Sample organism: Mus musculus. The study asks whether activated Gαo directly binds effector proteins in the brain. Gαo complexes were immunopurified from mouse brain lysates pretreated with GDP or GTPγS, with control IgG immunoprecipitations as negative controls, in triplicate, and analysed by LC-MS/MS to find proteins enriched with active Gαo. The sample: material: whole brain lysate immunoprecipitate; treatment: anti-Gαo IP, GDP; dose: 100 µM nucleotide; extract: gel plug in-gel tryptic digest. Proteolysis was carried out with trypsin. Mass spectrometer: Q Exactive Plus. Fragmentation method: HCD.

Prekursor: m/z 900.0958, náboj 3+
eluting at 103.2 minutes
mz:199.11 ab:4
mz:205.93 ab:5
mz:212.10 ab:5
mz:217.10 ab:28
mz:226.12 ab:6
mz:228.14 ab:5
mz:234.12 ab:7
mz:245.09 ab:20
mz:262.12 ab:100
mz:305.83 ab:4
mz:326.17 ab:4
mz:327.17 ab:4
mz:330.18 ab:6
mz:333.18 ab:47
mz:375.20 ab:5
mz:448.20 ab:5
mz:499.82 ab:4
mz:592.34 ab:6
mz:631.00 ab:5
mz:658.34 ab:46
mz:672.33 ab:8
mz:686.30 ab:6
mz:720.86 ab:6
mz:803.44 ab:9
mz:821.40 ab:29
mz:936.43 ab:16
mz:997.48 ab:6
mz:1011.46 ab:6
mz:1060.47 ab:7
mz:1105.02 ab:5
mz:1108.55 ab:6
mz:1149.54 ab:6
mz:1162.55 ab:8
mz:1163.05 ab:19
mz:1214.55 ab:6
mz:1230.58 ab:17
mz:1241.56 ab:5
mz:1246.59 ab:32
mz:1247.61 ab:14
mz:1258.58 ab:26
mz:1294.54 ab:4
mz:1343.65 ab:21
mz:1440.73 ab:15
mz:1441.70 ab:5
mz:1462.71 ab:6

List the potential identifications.
- FNIDGNNERPTPPPNVDYPLDGEK | 99%

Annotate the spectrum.
internal PT: 199.11
internal PN: 212.10
internal NI: 228.14
a2: 234.12
b2-NH3: 245.09
b2: 262.12
y3: 333.18
b3: 375.20
y4: 448.20
y6: 658.34
y12++: 672.33
y13++: 720.86
y7: 821.40
y8: 936.43
b9: 1060.47
y20++: 1105.02
y10: 1149.54
y21++: 1162.55
y21++ isotope: 1163.05
a11: 1230.58
b11-NH3: 1241.56
y11: 1246.59
b11: 1258.58
y12: 1343.65
y13: 1440.73

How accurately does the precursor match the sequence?
Using the theoretical m/z of 900.0963, one obtains an error of -0.6 ppm.

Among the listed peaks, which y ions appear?
y3, y4, y6, y7, y8, y10, y11, y12, y13, y20 and y21.

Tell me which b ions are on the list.
b2, b3, b9 and b11.

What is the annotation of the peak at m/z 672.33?
The signal at m/z 672.33 corresponds to y12++, namely the last 12 residues (PPNVDYPLDGEK), charge 2+.